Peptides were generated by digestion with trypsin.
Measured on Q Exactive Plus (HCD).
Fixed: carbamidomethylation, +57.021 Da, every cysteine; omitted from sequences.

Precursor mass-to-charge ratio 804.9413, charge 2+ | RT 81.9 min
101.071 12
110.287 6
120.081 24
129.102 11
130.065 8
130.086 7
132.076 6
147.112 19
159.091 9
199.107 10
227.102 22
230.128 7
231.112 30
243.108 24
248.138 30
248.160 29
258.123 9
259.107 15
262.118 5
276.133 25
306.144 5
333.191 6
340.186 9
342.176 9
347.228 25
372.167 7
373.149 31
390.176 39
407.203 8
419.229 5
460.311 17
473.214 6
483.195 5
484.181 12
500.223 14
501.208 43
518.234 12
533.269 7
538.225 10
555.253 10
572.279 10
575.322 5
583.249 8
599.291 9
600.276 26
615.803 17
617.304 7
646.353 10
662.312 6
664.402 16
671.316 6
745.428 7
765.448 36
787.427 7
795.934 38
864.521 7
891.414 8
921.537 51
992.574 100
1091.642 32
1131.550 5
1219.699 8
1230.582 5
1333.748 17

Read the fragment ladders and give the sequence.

Neutral mass 1607.868 Da (precursor m/z 804.9413, 2+).

y ions read from the C-terminal end; the starting point is water plus a proton (19.018):
y1 147.112: +128.094 = K
y2 248.160: +101.048 = T
y3 347.228: +99.068 = V
y4 460.311: +113.083 = L/I
y6 664.402: +204.091 = a mass that would fit F + G
y7 765.448: +101.046 = T
y8 864.521: +99.073 = V
y9 921.537: +57.016 = G
y10 992.574: +71.037 = A
y11 1091.642: +99.068 = V
y12 1219.699: +128.057 = Q
y13 1333.748: +114.049 = N
Going from the last y ion to the whole peptide (MH+): 275.13 = a mass that would fit F + Q, or K + M(+15.99)

Reading from the N-terminal end, the b series starts at a proton (1.007):
b2 276.133: +275.126 = a mass that would fit F + Q, or K + M(+15.99)
b3 390.176: +114.043 = N
b4 518.234: +128.058 = Q
b5 617.304: +99.070 = V

Together the steps give {275.126}NQVAGVT{204.091}LVTK, with each open stretch written as its mass. Any L could be I.

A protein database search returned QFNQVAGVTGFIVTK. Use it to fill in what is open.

The gap of 275.126 is QF, calculated 275.127.
The gap of 204.091 is GF, calculated 204.090.
Total: 1607.867 Da calculated, 1607.868 Da from the precursor.

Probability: 0.99
Marked peaks: 992.574 y(10) | 921.537 y(9) | 501.208 b(4)-NH3 | 390.176 b(3) | 795.934 prec-H2O++ | 765.448 y(7) | 1091.642 y(11) | 373.149 b(3)-NH3 | 248.138 a(2) | 248.160 y(2) | 600.276 b(5)-NH3 | 276.133 b(2) | 347.228 y(3) | 243.108 NQ internal | 120.081 imm(F) | 147.112 y(1) | 460.311 y(4) | 1333.748 y(13) | 664.402 y(6) | 259.107 b(2)-NH3 | 500.223 b(4)-H2O | 518.234 b(4) | 101.071 a(1) | 129.102 y(1)-H2O | 342.176 NQV internal | 599.291 b(5)-H2O | 258.123 b(2)-H2O | 1219.699 y(12) | 864.521 y(8) | 130.086 y(1)-NH3 | 617.304 b(5) | 372.167 b(3)-H2O | 671.316 b(6)-NH3 | 1131.550 b(11)-H2O | 419.229 TGFI internal | 306.144 TGF internal | 262.118 FN internal